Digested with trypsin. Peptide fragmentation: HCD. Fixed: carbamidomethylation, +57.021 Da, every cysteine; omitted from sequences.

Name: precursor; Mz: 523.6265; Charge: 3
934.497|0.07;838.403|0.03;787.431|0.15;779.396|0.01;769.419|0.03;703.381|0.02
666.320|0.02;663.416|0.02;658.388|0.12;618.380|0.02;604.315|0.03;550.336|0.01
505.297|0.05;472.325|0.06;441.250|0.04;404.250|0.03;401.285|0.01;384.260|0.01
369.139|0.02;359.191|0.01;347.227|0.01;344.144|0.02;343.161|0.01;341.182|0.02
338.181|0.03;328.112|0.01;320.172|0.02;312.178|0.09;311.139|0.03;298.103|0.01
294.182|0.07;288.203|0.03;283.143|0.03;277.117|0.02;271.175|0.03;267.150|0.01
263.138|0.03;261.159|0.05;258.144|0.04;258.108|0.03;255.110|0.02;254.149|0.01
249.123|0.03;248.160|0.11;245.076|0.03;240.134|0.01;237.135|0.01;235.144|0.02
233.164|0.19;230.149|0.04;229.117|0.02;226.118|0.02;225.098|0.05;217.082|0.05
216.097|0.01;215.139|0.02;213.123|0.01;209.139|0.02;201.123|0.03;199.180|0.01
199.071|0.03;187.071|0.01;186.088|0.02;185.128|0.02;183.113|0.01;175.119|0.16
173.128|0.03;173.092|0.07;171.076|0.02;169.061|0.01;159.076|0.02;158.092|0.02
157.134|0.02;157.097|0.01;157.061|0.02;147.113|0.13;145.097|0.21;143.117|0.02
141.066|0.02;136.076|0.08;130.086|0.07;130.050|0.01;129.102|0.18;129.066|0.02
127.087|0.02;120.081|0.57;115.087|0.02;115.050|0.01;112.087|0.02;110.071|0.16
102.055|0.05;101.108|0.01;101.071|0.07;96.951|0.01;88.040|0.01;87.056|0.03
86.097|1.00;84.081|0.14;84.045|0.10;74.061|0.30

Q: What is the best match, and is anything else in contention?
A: TALSHVDNLITGVTK, probability 99%

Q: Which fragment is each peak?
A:
| m/z | ion |
|---|---|
| 74.061 | y1²⁺ |
| 84.081 | immonium K-NH3 |
| 86.097 | immonium L/I |
| 87.056 | immonium N |
| 88.040 | immonium D |
| 101.108 | immonium K |
| 110.071 | immonium H |
| 129.102 | y1-H2O |
| 130.086 | y1-NH3 |
| 145.097 | a2 |
| 147.113 | y1 |
| 173.092 | b2 |
| 230.149 | y2-H2O |
| 240.134 | TGV-H2O internal |
| 248.160 | y2 |
| 258.144 | TGV internal |
| 320.172 | LSH-H2O internal |
| 338.181 | LSH internal |
| 343.161 | DNL internal |
| 347.227 | y3 |
| 359.191 | TGVT internal |
| 404.250 | y4 |
| 505.297 | y5 |
| 618.380 | y6 |
| 838.403 | b8 |
Probable second peptide in the scan: IFEGEALLR (2+, m/z 524.30): y1 175.119, b2 261.159, y2 288.203, y3 401.285, y4 472.325, y6 658.388, y7 787.431, y8 934.497